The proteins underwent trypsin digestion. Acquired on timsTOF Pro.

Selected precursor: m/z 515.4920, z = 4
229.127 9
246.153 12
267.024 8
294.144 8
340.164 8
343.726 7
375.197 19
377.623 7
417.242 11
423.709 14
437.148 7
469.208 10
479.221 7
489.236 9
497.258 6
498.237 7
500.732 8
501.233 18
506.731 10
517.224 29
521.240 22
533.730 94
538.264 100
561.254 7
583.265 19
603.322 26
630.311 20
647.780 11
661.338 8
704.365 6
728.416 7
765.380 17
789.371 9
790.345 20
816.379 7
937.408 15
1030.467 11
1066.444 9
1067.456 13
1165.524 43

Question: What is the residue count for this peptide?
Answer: It has 17 residues.

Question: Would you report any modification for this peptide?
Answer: Yes, this peptide carries carbamidomethylation on C7.

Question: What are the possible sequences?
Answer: GGQHHIC[Carbamidomethyl]FEVENIYEAR, very strong

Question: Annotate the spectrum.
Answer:
y4: 538.264
b9^2: 533.730
b10: 1165.524
b5: 517.224
y4-NH3: 521.240
b6: 630.311
b7: 790.345
y3: 375.197
b10^2: 583.265
y16^4: 501.233
y6: 765.380
b8: 937.408
y2: 246.153
b11^2: 647.780
b8^2: 469.208
y2-NH3: 229.127
b9: 1066.444
internal C[Carbamidomethyl]FE: 437.148
y8^2: 497.258